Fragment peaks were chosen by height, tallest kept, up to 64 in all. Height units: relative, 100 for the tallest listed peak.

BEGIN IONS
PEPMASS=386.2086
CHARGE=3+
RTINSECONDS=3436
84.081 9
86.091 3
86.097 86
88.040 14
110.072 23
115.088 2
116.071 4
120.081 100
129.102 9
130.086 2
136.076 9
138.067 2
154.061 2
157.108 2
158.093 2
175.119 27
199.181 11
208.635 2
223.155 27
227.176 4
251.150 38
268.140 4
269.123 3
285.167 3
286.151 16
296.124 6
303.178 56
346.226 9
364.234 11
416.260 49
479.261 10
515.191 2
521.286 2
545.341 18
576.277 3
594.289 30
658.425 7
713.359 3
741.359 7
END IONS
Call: HLIDDFIQR, probability 99%
PTMs: none
Chemical formula: C52H81N15O15
Calculated mass: 1155.6037 Da
Backbone bonds with an ion: 7 of 8
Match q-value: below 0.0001
Neutral mass: 1155.604 Da
Residues the ladder does not order: H1-L2
Peak labels: imm. L/I = 86.097; imm. D = 88.040; imm. H = 110.072; imm. F = 120.081; y1-H2O = 157.108; y1-NH3 = 158.093; y1 = 175.119; LI-CO internal = 199.181; y3++ = 208.635; a2 = 223.155; LI internal = 227.176; b2 = 251.150; y2-H2O = 285.167; y2-NH3 = 286.151; y2 = 303.178; b3-H2O = 346.226; b3 = 364.234; y3 = 416.260; b4 = 479.261; b5-H2O = 576.277; b5 = 594.289; a6 = 713.359; b6 = 741.359

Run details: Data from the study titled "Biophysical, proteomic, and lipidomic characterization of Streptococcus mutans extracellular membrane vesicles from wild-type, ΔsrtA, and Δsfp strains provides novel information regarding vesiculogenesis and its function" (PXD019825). The sample was obtained from Streptococcus mutans serotype C. Sample conditions: material: cytoplasmic membrane; medium: Terleckyj defined medium; genotype: srtA deletion. The digesting enzyme was trypsin. Mass spectrometer: Q Exactive HF.